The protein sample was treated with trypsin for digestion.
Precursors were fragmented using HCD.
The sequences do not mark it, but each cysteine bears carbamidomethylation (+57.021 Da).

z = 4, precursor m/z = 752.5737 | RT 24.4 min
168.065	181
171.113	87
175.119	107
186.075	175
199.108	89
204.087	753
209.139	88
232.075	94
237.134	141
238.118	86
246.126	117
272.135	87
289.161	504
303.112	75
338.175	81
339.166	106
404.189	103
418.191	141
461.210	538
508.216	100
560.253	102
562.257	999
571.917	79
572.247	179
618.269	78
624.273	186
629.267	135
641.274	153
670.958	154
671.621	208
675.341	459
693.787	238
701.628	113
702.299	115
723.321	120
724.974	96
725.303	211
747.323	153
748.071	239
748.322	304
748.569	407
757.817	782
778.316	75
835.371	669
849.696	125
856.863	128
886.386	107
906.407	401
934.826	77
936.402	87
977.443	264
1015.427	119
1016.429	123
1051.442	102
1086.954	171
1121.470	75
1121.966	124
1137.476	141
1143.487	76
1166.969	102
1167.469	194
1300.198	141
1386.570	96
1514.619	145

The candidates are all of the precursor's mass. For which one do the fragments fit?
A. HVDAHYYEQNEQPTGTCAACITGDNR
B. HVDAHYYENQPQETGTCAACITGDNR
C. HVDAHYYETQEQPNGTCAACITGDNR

A, namely HVDAHYYEQNEQPTGTCAACITGDNR. Matched fragment ions of the b and y series: 34 for A, 27 for B and 26 for C.

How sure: very strong, 99%
Fragment assignments: {"171.113": "internal PT-28", "175.119": "y1", "199.108": "internal PT", "209.139": "a2", "232.075": "internal CA", "237.134": "b2", "272.135": "y2-17", "289.161": "y2", "303.112": "internal CAA", "338.175": "y6(2+)", "404.189": "y3", "418.191": "y7(2+)", "461.210": "y4", "508.216": "b8(2+)", "560.253": "b5", "562.257": "y5", "572.247": "b9(2+)", "624.273": "b16(3+)", "629.267": "b10(2+)", "675.341": "y6", "693.787": "b11(2+)", "723.321": "b6", "724.974": "b19(3+)", "725.303": "b19(3+) iso1", "747.323": "y14(2+)", "748.071": "parent-18(4+)", "748.322": "parent-17(4+)", "748.569": "parent-17(4+) iso1", "757.817": "b12(2+)", "778.316": "b20(3+)", "835.371": "y7", "849.696": "b22(3+)", "856.863": "b14(2+)", "886.386": "b7", "906.407": "y8", "977.443": "y9", "1015.427": "b8", "1016.429": "b8 iso1", "1051.442": "b18(2+)", "1086.954": "b19(2+)", "1137.476": "y10", "1143.487": "b9", "1166.969": "b20(2+)", "1167.469": "b20(2+) iso1", "1386.570": "b11", "1514.619": "b12"}